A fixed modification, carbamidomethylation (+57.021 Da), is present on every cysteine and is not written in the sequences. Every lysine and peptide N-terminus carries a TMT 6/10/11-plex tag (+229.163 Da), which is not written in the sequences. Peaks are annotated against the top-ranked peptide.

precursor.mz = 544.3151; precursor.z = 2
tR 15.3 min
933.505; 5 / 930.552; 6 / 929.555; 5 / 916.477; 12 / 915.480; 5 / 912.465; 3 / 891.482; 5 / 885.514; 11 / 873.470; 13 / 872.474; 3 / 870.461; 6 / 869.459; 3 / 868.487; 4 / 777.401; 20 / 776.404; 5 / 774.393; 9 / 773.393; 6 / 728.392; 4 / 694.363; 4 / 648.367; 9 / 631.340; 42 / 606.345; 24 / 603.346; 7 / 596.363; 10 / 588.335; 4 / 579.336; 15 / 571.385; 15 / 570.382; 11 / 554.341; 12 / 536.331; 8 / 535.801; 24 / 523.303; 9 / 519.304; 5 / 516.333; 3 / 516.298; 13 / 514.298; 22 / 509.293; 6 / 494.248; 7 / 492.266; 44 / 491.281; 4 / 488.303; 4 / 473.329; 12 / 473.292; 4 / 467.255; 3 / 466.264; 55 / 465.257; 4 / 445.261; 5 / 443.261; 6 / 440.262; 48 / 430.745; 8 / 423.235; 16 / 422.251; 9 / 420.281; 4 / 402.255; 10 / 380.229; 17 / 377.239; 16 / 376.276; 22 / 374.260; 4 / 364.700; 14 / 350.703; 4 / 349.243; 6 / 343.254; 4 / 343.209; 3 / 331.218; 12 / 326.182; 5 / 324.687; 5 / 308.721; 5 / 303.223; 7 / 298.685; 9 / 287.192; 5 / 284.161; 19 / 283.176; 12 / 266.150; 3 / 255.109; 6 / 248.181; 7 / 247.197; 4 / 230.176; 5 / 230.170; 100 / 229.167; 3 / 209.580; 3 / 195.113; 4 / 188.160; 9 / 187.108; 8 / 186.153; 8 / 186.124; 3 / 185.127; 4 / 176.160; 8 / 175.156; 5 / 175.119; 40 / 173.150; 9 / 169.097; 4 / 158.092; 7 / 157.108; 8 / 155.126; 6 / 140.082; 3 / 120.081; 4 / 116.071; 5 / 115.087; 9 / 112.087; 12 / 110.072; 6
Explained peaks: 175.119: y1+ +R, 343.209: y3+ +PA, 440.262: y4+ +P, 596.363: y5+ +R, 298.685: y5++, 377.239: b1+ +F, 492.266: b2+ +D, 648.367: b3+ +R, 157.108: y1-H2O+, 158.092: y1-NH3+, 326.182: y3-NH3+, 422.251: y4-H2O+, 423.235: y4-NH3+, 579.336: y5-NH3+, 694.363: y6-NH3+, 631.340: b3-NH3+, 728.392: b4-NH3+, 364.700: b4-NH3++, 349.243: a1+, 535.801: p-NH3++, 266.150: int. PPA, 112.087: imm(R-NH3), 120.081: imm(F), 230.170: tag ion
Candidate: FDRPPAR
Confidence in the match: 0.95
PTMs: only the fixed ones
Molecular formula: C46[13C]4H79N14[15N]O12
Error: +1.8 ppm
Bond coverage: 5 of 6
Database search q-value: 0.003
Source protein: Serine/arginine-rich splicing factor 7 (SRSF7, Q16629)
Position in protein: 91-97
Species: Homo sapiens
Observed mass: 1086.616 Da
Stretches of unproven order: P5-A6

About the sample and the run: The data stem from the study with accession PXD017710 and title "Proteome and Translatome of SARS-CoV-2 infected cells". Sample organism: Homo sapiens. Sample conditions: run type: fraction series; material: cells; fraction: 5. Digested with trypsin. Fragmentation was carried out by HCD, with Q Exactive HF as the instrument.